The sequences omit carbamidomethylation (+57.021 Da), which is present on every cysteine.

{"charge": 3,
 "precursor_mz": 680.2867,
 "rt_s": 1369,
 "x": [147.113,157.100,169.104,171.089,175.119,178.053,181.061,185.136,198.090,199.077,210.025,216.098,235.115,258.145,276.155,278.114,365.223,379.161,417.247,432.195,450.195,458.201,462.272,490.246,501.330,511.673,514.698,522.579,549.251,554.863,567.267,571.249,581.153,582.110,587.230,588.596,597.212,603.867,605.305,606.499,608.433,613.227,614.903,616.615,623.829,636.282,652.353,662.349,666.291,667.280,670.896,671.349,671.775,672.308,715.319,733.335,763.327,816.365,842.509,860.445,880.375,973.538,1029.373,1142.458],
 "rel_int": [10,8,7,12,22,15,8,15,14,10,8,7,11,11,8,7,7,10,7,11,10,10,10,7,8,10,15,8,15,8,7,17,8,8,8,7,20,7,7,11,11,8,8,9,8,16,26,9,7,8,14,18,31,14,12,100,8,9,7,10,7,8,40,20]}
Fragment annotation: 147.113 -> y1+ +K, 276.155 -> y2+ +E, 549.251 -> y5+ +GSE, 636.282 -> y6+ +S, 733.335 -> y7+ +P, 880.375 -> y8+ +M[+15.9949], 216.098 -> b2+ +QS, 450.195 -> b4+ +SF, 258.145 -> y2-H2O+, 715.319 -> y7-H2O+, 198.090 -> b2-H2O+, 667.280 -> b6-NH3+, 1029.373 -> b9-NH3+, 514.698 -> b9-H2O++, 1142.458 -> b10-NH3+, 587.230 -> int PSGSEE, 597.212 -> int PHCSD
Peptide candidates:
- QSSFPHCSDLM[+15.9949]PSGSEEK | fairly high
Elemental formula: C83H127N23O33S2; Monoisotopic mass: 2037.8408 Da; Mass error: -1.2 ppm; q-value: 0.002; Source protein: Potassium voltage-gated channel subfamily A member 4 (Kcna4, Q61423); Precursor neutral mass: 2037.838 Da

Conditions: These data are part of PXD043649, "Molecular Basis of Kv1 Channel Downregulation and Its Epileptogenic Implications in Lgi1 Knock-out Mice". Organism of origin: Mus musculus. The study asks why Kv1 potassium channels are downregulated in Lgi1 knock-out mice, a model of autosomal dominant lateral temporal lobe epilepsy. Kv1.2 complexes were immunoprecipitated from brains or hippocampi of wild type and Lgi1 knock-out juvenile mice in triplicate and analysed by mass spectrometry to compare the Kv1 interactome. Experimental condition: extract: anti-Kv1.2 immunoprecipitate (CHAPS-solubilised). Cleaved with trypsin. The spectra were recorded on Q Exactive.